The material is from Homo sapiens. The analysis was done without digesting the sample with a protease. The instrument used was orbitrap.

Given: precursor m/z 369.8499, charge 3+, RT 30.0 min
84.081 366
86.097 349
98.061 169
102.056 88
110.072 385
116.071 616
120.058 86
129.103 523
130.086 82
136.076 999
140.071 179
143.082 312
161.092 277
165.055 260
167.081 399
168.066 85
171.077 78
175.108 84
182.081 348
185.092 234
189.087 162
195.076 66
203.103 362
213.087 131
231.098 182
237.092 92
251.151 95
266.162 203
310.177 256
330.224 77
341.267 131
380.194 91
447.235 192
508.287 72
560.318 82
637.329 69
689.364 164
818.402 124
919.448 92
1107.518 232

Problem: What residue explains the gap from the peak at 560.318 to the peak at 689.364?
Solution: Here the gap is 129.046, a match for glutamate (E) with its residue mass of 129.043.

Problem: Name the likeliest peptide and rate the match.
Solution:
1. STTEELHKY, 0.99

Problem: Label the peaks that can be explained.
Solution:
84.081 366 immonium K-NH3
86.097 349 immonium L/I
98.061 169 none
102.056 88 immonium E
110.072 385 immonium H
116.071 616 none
120.058 86 none
129.103 523 none
130.086 82 none
136.076 999 immonium Y
140.071 179 none
143.082 312 none
161.092 277 a(2)
165.055 260 none
167.081 399 none
168.066 85 none
171.077 78 b(2)-H2O
175.108 84 none
182.081 348 y(1)
185.092 234 none
189.087 162 b(2)
195.076 66 none
203.103 362 none
213.087 131 none
231.098 182 none
237.092 92 none
251.151 95 none
266.162 203 none
310.177 256 y(2)
330.224 77 none
341.267 131 none
380.194 91 internal ELH
447.235 192 y(3)
508.287 72 internal ELHK
560.318 82 y(4)
637.329 69 none
689.364 164 y(5)
818.402 124 y(6)
919.448 92 y(7)
1107.518 232 none

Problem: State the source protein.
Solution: Kinesin-like protein KIF20A (KIF20A, O95235), residues 705 to 713.

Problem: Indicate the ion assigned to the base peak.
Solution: The ion immonium Y accounts for m/z 136.076: the immonium ion of tyrosine.

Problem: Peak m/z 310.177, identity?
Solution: mz=310.177; ion=y(2); description=the last 2 residues (KY), charge 1+

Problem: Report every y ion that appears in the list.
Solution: y1, y2, y3, y4, y5, y6 and y7.